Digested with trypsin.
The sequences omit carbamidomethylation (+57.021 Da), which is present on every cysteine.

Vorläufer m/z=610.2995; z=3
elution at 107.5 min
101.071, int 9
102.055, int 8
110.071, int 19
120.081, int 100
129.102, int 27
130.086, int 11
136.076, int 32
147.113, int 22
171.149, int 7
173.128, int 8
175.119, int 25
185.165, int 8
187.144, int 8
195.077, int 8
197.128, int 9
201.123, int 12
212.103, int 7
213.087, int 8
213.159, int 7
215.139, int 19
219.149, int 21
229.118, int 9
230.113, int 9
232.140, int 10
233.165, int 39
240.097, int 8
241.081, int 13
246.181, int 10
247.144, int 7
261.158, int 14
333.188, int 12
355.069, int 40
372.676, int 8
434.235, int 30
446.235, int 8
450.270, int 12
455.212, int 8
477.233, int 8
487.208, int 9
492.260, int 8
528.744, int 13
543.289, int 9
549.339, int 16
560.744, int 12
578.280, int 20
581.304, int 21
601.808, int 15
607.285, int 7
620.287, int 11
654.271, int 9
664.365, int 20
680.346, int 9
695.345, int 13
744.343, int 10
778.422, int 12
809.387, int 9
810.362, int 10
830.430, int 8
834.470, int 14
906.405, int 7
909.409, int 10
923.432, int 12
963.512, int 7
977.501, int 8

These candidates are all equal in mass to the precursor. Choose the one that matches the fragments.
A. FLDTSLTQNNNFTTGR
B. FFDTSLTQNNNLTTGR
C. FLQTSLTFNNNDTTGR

The peptide is FLDTSLTQNNNFTTGR (A). In terms of matched b and y ions, the counts are 10 for A, 4 for B and 5 for C.

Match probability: 99%
Matched peaks: 175.119 = y1; 232.140 = y2; 333.188 = y3; 434.235 = y4; 581.304 = y5; 695.345 = y6; 809.387 = y7; 923.432 = y8; 261.158 = b2; 477.233 = b4; 906.405 = y8-NH3; 233.165 = a2; 101.071 = imm(Q); 120.081 = imm(F)